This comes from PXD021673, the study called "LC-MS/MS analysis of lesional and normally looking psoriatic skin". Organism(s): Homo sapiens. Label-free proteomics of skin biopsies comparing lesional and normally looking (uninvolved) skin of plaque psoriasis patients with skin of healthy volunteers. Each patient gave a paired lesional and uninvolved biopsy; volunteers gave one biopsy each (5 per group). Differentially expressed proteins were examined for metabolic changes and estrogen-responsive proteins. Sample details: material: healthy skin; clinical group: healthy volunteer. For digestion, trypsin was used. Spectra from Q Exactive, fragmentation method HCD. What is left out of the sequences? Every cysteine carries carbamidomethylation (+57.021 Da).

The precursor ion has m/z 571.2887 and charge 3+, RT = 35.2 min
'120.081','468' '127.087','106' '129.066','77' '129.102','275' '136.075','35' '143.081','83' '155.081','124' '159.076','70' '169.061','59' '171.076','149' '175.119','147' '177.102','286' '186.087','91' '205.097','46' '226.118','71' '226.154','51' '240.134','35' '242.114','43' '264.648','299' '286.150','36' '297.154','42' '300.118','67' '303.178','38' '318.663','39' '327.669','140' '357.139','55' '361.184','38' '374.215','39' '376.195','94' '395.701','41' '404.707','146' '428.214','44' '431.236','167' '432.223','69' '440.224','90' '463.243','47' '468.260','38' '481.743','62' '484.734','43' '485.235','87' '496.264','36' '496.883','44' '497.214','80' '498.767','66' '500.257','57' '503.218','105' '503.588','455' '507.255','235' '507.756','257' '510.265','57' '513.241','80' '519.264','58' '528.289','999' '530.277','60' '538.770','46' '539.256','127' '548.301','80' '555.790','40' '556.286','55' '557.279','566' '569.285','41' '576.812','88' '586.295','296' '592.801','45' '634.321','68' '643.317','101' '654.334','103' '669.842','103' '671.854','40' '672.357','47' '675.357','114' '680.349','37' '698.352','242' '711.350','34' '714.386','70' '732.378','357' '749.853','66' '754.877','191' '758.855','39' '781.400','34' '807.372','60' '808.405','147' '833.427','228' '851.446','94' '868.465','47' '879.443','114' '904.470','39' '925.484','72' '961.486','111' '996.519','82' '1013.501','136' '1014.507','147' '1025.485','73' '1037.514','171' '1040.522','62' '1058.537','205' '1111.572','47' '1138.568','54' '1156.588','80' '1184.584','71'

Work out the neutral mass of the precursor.
1710.844 Da, where the mass equals 3 times (m/z − 1.00728).

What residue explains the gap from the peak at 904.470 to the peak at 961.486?
The residue mass of glycine (G) is 57.021, which matches the gap of 57.016.

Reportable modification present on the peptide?
No, none to report.

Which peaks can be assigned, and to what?
175.119 (y1 +R) | 303.178 (y3 +AG) | 374.215 (y4 +A) | 431.236 (y5 +G) | 528.289 (y6 +P) | 264.648 (y6^2+) | 675.357 (y7 +F) | 732.378 (y8 +G) | 833.427 (y9 +T) | 904.470 (y10 +A) | 961.486 (y11 +G) | 1058.537 (y12 +P) | 129.066 (b2 +GA) | 500.257 (b6) | 557.279 (b7 +G) | 654.334 (b8 +P) | 327.669 (b8^2+) | 376.195 (b9^2+ +P) | 808.405 (b10 +G) | 404.707 (b10^2+) | 879.443 (b11 +A) | 440.224 (b11^2+) | 1037.514 (b13 +TG) | 519.264 (b13^2+) | 1184.584 (b14 +F) | 286.150 (y3-17) | 1040.522 (y12-18) | 1138.568 (y13-17) | 318.663 (b8-18^2+) | 395.701 (b10-18^2+) | 481.743 (b12-18^2+) | 851.446 (a11) | 1156.588 (a14) | 127.087 (internal GP-28) | 143.081 (internal AA) | 155.081 (internal GP) | 159.076 (internal SA) | 177.102 (internal GF-28) | 205.097 (internal GF) | 226.118 (internal AGP) | 297.154 (internal PGAA) | 120.081 (imm F)

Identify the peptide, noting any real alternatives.
GARGSAGPPGATGFPGAAGR 90%

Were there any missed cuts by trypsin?
Missed cleavages: 1; C-terminal to R3.

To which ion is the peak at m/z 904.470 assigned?
Peak m/z 904.470 -> y10: the last 10 residues (ATGFPGAAGR), charge 1+.

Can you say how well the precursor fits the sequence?
The theoretical value, m/z 571.2923, yields a relative error of -6.3 ppm.

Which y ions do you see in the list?
y1, y3, y4, y5, y6, y7, y8, y9, y10, y11 and y12.